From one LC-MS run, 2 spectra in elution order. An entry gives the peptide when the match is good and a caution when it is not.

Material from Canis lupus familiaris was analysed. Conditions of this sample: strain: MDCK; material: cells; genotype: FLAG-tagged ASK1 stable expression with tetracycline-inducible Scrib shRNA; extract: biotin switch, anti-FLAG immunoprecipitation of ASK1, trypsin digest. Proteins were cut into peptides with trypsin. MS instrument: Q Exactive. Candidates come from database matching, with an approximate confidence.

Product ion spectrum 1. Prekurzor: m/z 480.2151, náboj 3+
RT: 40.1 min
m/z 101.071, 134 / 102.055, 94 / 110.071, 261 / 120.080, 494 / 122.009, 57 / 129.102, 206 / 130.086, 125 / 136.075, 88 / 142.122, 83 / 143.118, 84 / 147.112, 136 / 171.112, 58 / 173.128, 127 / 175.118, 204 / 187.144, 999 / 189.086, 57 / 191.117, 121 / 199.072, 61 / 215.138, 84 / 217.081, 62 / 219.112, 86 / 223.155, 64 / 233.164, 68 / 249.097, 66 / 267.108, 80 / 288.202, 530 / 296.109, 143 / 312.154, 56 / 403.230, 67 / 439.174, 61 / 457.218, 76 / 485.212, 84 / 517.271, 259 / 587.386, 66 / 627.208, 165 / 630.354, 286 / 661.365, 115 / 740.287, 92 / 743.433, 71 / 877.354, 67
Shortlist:
  TIFAEHISDEC[+45.9877]K	very likely, 90%
Ions assigned: 102.055 = immonium E | 110.071 = immonium H | 120.080 = immonium F | 129.102 = y1-H2O+ | 130.086 = y1-NH3+ | 147.112 = y1+ | 187.144 = a2+ | 191.117 = internal FA-CO | 215.138 = b2+ | 219.112 = internal FA | 249.097 = internal EH-H2O | 267.108 = internal EH | 296.109 = y2+ | 439.174 = y7++ | 485.212 = internal FAEH | 627.208 = y5+ | 740.287 = y6+ | 877.354 = y7+
Likely also present: ESILNDIR, 2+, precursor 480.26. Ions: 175.118 = y1+ | 217.081 = b2+ | 288.202 = y2+ | 403.230 = y3+ | 517.271 = y4+ | 630.354 = y5+ | 743.433 = y6+

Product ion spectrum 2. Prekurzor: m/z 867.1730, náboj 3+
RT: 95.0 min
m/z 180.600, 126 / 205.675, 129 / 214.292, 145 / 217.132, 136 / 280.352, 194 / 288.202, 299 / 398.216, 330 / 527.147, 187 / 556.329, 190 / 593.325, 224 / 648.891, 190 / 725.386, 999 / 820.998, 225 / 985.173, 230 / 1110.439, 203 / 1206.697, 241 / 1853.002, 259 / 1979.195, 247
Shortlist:
  LHFIPALIGPFLEVTLIPQPDLR	toss-up, 60%
Ions assigned: 288.202 = y2+ | 398.216 = b3+ | 725.386 = y6+ | 1206.697 = b11+